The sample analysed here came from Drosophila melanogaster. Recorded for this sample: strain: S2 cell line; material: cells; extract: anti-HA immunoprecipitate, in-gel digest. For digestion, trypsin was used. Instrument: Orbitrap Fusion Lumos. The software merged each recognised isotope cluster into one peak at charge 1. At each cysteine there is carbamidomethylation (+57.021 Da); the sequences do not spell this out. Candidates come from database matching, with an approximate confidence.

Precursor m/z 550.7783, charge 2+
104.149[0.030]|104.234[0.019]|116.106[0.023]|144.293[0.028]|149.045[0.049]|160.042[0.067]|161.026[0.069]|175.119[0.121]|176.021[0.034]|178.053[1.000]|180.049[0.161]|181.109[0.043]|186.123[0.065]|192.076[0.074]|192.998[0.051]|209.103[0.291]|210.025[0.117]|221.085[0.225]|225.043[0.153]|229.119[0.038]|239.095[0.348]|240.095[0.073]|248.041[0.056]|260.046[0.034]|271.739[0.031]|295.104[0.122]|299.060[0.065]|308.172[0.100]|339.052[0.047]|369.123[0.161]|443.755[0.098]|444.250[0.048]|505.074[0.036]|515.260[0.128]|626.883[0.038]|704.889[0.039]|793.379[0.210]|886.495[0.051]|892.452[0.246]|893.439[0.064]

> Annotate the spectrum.
y(1) = 175.119, y(6) = 793.379, y(7) = 892.452, y(8)(2+) = 515.260, b(2) = 209.103, b(3) = 308.172, a(2) = 181.109

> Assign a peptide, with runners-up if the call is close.
#1 AHVQDFIDR (good)

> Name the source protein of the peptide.
ATP-binding cassette sub-family F member 3 (Dmel\CG9330, Q9VW13), residues 435 to 443; number of other genes with the same peptide: 1.